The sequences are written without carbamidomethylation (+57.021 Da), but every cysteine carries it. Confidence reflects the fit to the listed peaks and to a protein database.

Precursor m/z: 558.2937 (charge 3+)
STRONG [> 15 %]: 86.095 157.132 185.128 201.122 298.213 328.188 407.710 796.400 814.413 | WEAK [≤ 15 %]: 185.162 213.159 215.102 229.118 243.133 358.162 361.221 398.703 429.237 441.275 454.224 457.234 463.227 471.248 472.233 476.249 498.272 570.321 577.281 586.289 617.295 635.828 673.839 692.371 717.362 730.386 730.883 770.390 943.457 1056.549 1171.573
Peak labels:
mz,ion
213.159,b2 +VI
457.234,b4 +ED
943.457,b8
472.233,b8^2+
1056.549,b9 +L
463.227,b8-H2O^2+
429.237,a4
ID: VIEDRDSQLRSQAR (0.90)
Modifications: none
Formula: C67H117N25O25
Theoretical neutral mass: 1671.8652 Da
Share of listed intensity explained: 10%
Protein's organism: Homo sapiens
Stretches of unproven order: V1-I2, E3-D4, R5-Q8, R10-R14

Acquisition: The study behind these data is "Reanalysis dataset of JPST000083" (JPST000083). organism=Homo sapiens. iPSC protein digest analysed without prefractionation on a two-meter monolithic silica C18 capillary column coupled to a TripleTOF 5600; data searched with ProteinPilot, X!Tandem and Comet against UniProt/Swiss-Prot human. Experimental condition: strain: 414C2 induced pluripotent stem cell line; material: cells. The peptides come from proteins digested with trypsin. The peptides were measured on TripleTOF 5600.